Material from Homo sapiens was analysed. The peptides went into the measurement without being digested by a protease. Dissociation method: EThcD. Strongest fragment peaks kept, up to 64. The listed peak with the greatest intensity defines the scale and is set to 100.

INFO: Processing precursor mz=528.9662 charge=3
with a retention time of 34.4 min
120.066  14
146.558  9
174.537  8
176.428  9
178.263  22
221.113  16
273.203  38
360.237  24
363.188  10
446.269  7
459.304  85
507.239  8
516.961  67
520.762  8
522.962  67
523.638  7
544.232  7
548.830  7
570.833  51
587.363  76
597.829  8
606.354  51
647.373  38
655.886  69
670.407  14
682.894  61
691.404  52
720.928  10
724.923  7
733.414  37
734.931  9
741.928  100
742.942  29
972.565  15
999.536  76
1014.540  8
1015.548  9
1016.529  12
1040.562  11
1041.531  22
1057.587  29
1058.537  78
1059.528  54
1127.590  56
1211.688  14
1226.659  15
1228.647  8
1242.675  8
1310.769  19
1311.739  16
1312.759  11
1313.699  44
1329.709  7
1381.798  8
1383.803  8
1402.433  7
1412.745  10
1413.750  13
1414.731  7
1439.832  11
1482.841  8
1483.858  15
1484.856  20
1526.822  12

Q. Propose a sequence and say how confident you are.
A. RVSVQRTQAPAVATT
Probability: 0.99
Close rivals: none in contention

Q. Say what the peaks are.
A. 120.07 = y1, 221.11 = y2, 273.20 = c2, 360.24 = c3, 459.30 = c4, 522.96 = p-H2O^3+, 570.83 = c10^2+, 587.36 = c5, 597.83 = b11^2+, 606.35 = c11^2+, 647.37 = b12^2+, 655.89 = c12^2+, 682.89 = b13^2+, 691.40 = c13^2+, 733.41 = b14^2+, 741.93 = c14^2+, 972.57 = c8, 999.54 = z10, 1015.55 = y10, 1127.59 = z11, 1211.69 = c11, 1226.66 = z12, 1242.68 = y12, 1310.77 = c12, 1313.70 = z13, 1329.71 = y13, 1381.80 = c13, 1412.75 = z14, 1413.75 = z14 iso1, 1482.84 = c14

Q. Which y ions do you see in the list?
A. y1, y2, y10, y12 and y13.

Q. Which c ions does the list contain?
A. c2, c3, c4, c5, c8, c10, c11, c12, c13 and c14.